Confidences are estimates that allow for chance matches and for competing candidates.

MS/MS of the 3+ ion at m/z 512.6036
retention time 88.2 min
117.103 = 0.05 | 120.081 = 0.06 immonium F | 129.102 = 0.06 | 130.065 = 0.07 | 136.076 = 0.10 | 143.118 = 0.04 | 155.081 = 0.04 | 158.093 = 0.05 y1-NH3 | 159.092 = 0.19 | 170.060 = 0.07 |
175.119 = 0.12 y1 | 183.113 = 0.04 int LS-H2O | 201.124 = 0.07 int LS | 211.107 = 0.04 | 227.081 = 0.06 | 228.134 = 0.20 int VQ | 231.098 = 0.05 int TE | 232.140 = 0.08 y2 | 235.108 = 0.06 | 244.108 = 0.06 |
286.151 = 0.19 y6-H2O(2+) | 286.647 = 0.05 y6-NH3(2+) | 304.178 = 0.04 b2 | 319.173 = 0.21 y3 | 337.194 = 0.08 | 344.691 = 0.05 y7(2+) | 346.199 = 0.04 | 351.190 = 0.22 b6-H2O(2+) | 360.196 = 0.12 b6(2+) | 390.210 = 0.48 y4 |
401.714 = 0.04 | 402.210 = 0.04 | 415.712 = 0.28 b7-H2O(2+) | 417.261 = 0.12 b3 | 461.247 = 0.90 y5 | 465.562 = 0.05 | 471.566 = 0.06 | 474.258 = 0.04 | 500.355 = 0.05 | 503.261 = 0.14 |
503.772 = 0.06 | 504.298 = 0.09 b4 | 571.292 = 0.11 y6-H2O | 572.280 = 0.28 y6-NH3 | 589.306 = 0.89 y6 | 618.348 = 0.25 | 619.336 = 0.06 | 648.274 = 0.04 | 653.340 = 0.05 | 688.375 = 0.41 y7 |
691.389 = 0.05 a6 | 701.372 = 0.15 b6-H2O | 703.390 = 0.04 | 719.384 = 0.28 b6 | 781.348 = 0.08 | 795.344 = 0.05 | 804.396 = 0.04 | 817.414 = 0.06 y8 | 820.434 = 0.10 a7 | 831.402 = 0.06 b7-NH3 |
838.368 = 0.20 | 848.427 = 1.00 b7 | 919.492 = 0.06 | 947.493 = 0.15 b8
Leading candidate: RFLSNTEVQAASGR
Conf.: firm, 99%
Modifications: none; Chemical formula: C64H106N22O22; Theoretical neutral mass: 1534.7852 Da; Precursor error: +2.4 ppm; Explained intensity: 75%; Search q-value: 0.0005; Peptide ends: one end was not made by the enzyme; Order not fixed by the main ion series: R1-F2, N5-T6

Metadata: Sample conditions: organism: Synechococcus; treatment: cyanophage infection. The proteins were cleaved with trypsin. The instrument in this experiment was Q Exactive; ions were fragmented by HCD.